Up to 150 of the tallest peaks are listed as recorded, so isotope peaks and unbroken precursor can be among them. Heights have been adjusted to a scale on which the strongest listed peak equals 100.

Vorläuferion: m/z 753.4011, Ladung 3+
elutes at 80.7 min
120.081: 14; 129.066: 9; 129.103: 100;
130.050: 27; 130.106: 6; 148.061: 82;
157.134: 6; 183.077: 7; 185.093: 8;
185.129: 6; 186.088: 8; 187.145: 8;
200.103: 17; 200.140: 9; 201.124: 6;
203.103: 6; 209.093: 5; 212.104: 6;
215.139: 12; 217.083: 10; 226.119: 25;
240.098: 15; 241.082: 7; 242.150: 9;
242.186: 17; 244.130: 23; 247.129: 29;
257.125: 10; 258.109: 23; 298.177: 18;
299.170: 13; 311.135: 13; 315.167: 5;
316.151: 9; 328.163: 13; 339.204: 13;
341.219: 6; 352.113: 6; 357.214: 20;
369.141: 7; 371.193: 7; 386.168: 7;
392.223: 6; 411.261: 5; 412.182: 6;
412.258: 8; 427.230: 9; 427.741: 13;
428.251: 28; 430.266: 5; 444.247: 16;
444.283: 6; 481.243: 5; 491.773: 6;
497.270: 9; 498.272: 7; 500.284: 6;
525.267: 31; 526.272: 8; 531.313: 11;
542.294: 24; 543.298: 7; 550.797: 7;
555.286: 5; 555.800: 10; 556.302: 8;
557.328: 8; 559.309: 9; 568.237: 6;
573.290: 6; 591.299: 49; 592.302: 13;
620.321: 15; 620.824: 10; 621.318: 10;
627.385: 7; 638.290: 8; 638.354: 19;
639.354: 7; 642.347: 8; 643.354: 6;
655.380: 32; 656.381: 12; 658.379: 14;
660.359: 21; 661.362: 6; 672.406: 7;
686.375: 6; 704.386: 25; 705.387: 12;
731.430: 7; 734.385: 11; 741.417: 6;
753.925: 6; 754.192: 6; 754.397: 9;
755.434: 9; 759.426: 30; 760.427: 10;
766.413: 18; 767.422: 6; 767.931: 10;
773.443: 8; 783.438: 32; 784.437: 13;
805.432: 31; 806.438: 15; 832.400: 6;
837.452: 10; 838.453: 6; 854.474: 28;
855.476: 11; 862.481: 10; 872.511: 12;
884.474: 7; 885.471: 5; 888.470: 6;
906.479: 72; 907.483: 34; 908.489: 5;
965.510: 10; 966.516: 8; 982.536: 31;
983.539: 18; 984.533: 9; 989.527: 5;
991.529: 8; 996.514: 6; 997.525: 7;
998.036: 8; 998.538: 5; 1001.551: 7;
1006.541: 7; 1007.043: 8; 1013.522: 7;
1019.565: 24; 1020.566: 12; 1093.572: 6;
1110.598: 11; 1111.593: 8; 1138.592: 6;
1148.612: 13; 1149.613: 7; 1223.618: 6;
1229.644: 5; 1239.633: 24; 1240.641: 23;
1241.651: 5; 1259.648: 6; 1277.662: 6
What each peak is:
148.06 y(1) +E
247.13 y(2) +V
591.30 y(5) +KSE
704.39 y(6) +L
805.43 y(7) +T
906.48 y(8) +T
1019.57 y(9) +I
1148.61 y(10) +E
244.13 b(2) +DK
357.21 b(3) +I
428.25 b(4) +A
542.29 b(5) +N
655.38 b(6) +I
783.44 b(7) +Q
392.22 b(7)²⁺
854.47 b(8) +A
427.74 b(8)²⁺
982.54 b(9) +Q
491.77 b(9)²⁺
1110.60 b(10) +Q
555.80 b(10)²⁺
1239.63 b(11) +E
620.32 b(11)²⁺
1006.54 b(18)²⁺
130.05 y(1)-H2O
573.29 y(5)-H2O
686.38 y(6)-H2O
888.47 y(8)-H2O
1001.55 y(9)-H2O
1259.65 y(11)-NH3
226.12 b(2)-H2O
339.20 b(3)-H2O
525.27 b(5)-NH3
638.35 b(6)-NH3
766.41 b(7)-NH3
837.45 b(8)-NH3
965.51 b(9)-NH3
1093.57 b(10)-NH3
997.53 b(18)-H2O²⁺
627.39 a(6)
157.13 int. IA-CO
185.09 int. TT-H2O
185.13 int. IA
186.09 int. AN
187.15 int. IT-CO
200.10 int. QA
203.10 int. TT
215.14 int. IT
217.08 int. SE
240.10 int. QE-H2O
242.15 int. IQ
242.19 int. KI
257.13 int. QQ
258.11 int. QE
299.17 int. IAN
316.15 int. SEV
328.16 int. QAQ
371.19 int. QEI
386.17 int. QQE
412.26 int. IANI
427.23 int. ANIQ
430.27 int. TLKS
444.25 int. KSEV
444.28 int. TTLK
526.27 b(5)-NH3 M+1
543.30 b(5) M+1
556.30 b(10)²⁺ M+1
592.30 y(5) M+1
620.82 b(11)²⁺ M+1
639.35 b(6)-NH3 M+1
656.38 b(6) M+1
705.39 y(6) M+1
767.42 b(7)-NH3 M+1
784.44 b(7) M+1
806.44 y(7) M+1
838.45 b(8)-NH3 M+1
855.48 b(8) M+1
907.48 y(8) M+1
908.49 y(8) M+2
966.52 b(9)-NH3 M+1
983.54 b(9) M+1
1007.04 b(18)²⁺ M+1
1020.57 y(9) M+1
1111.59 b(10) M+1
1149.61 y(10) M+1
1240.64 b(11) M+1
1241.65 b(11) M+2
First choice: DKIANIQAQQEITTLKSEVE, probability 99%
Modifications: none
Molecular formula: C96H164N26O36
Error: +0.6 ppm
Bonds covered: 16 of 19
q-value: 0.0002
From protein: Dynactin subunit 1 (LOC113492373, A0A7E5VBP3)
Protein positions: 201-220
Residues the ladder does not order: D1-K2, K16-E18

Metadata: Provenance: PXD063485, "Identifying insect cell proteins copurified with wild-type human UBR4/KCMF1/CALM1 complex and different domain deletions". Source organism: Trichoplusia ni. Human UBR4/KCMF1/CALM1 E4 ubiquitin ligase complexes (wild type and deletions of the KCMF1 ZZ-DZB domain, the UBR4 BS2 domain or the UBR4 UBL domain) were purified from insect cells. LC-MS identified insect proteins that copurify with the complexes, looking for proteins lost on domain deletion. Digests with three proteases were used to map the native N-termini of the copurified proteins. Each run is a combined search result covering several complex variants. Sample conditions: strain: High Five cells; material: purified recombinant human UBR4/KCMF1/CALM1 complex with copurified insect proteins; extract: HisTrap affinity and size-exclusion purification. Proteins were subjected to digestion with Asp-N. Fragmentation: HCD; instrument: Orbitrap Exploris 480.